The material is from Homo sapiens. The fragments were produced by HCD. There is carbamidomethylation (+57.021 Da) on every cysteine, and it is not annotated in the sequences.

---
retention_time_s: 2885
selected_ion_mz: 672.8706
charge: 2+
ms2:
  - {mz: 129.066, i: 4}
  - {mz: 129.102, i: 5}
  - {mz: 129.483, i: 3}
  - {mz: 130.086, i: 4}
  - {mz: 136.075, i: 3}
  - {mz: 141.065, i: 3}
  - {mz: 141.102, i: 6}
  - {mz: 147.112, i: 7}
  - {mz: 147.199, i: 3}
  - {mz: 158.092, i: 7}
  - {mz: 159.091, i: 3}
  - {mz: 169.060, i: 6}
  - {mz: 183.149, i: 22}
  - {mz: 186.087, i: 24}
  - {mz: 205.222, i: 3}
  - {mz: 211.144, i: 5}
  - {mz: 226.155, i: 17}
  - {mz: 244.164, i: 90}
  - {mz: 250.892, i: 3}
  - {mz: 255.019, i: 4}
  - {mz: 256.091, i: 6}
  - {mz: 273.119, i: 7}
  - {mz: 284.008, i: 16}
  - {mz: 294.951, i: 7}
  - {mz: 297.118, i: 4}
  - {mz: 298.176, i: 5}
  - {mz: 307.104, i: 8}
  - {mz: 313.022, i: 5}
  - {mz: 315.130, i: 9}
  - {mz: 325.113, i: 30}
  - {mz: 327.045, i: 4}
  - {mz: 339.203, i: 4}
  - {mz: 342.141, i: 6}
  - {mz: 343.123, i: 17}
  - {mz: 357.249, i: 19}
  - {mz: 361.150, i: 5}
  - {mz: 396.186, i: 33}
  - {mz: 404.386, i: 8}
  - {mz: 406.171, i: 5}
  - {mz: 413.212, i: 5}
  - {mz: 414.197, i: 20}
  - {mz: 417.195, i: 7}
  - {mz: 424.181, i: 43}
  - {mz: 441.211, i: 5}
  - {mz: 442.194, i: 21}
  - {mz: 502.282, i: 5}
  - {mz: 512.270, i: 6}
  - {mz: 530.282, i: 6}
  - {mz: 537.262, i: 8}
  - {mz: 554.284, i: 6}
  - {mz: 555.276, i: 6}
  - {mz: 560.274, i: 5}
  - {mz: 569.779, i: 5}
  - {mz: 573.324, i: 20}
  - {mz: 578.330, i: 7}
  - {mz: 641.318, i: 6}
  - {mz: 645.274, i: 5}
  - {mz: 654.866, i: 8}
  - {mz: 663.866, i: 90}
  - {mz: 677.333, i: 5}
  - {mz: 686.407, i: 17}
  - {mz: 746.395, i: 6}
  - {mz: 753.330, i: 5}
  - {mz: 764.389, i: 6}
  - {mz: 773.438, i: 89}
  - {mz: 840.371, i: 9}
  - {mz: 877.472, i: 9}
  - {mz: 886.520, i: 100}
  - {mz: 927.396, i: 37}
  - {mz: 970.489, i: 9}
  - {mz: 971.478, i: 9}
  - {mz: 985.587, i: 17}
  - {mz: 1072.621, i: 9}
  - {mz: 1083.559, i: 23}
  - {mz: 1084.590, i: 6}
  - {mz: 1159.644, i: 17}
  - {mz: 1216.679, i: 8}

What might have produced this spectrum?
QGSSVLSLSELPK
Confidence: very high
Could also be: nothing close

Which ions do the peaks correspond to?
m/z 147.11: y1
m/z 244.16: y2
m/z 357.25: y3
m/z 573.32: y5
m/z 686.41: y6
m/z 773.44: y7
m/z 886.52: y8
m/z 985.59: y9
m/z 1072.62: y10
m/z 1159.64: y11
m/z 1216.68: y12
m/z 186.09: b2
m/z 273.12: b3
m/z 129.10: y1-H2O
m/z 130.09: y1-NH3
m/z 226.16: y2-H2O
m/z 169.06: b2-NH3
m/z 256.09: b3-NH3
m/z 342.14: b4-H2O
m/z 343.12: b4-NH3
m/z 441.21: b5-H2O
m/z 442.19: b5-NH3
m/z 555.28: b6-NH3
m/z 641.32: b7-H2O
m/z 970.49: b10-H2O
m/z 1083.56: b11-H2O
m/z 158.09: a2
m/z 663.87: parent-H2O++
m/z 183.15: internal LP-CO
m/z 211.14: internal LP
m/z 417.20: internal SLSE

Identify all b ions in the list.
b2 and b3.

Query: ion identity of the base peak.
m/z: 886.520 | Ion: y8 | Description: the last 8 residues (LSLSELPK), charge 1+

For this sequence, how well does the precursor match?
The calculated m/z equals 672.8721; accordingly, the error equals -2.2 ppm.

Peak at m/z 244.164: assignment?
Assignment for m/z 244.164: y2, i.e. the last 2 residues (PK), charge 1+.